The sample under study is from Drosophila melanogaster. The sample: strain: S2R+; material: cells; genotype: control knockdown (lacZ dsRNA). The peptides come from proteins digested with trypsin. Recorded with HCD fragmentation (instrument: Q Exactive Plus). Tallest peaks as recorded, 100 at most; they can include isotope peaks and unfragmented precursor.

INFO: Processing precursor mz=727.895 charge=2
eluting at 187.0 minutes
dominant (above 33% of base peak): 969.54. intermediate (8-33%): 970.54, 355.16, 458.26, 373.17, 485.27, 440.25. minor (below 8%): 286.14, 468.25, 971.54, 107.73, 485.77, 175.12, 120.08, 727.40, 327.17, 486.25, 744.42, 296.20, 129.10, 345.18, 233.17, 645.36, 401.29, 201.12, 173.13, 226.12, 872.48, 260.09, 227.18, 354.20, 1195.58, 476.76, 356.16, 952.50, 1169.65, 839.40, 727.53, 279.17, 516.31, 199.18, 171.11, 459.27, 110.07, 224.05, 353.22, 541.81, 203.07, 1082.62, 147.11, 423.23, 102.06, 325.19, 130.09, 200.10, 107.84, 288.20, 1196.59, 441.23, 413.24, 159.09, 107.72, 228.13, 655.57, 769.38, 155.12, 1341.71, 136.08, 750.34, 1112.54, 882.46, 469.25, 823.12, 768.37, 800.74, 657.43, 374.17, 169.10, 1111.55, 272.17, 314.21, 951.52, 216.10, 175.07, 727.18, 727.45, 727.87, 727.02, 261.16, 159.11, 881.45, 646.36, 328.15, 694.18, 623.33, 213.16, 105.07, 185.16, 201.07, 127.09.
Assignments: {"175.12": "y1", "288.20": "y2", "401.29": "y3", "516.31": "y4", "645.36": "y5", "744.42": "y6", "872.48": "y7", "969.54": "y8", "485.27": "y8²⁺", "1082.62": "y9", "541.81": "y9²⁺", "1169.65": "y10", "171.11": "b2", "286.14": "b3", "373.17": "b4", "486.25": "b5", "951.52": "y8-H2O", "952.50": "y8-NH3", "476.76": "y8-NH3²⁺", "355.16": "b4-H2O", "468.25": "b5-H2O", "345.18": "a4", "458.26": "a5", "173.13": "internal SI-CO", "175.07": "internal DS-CO", "199.18": "internal LL-CO", "201.12": "internal SI", "203.07": "internal DS", "226.12": "internal PQ", "227.18": "internal LL", "228.13": "internal QV", "260.09": "internal GDS", "325.19": "internal PQV", "102.06": "imm E", "356.16": "b4-H2O+i", "374.17": "b4+i", "459.27": "a5+i", "469.25": "b5-H2O+i", "485.77": "y8²⁺+i", "646.36": "y5+i", "970.54": "y8+i", "971.54": "y8+2i"}
ID: LGDSIPQVEDLLR
Confidence: 99%
PTMs: none | Chemical formula: C63H107N17O22 | Theoretical neutral mass: 1453.7777 Da | Explained intensity: 75% | Bonds covered: 11 of 12 | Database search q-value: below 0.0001 | Source protein: Karst, isoform E (kst, A8JNJ6) | Taxon: Drosophila melanogaster | Precursor neutral mass: 1453.775 Da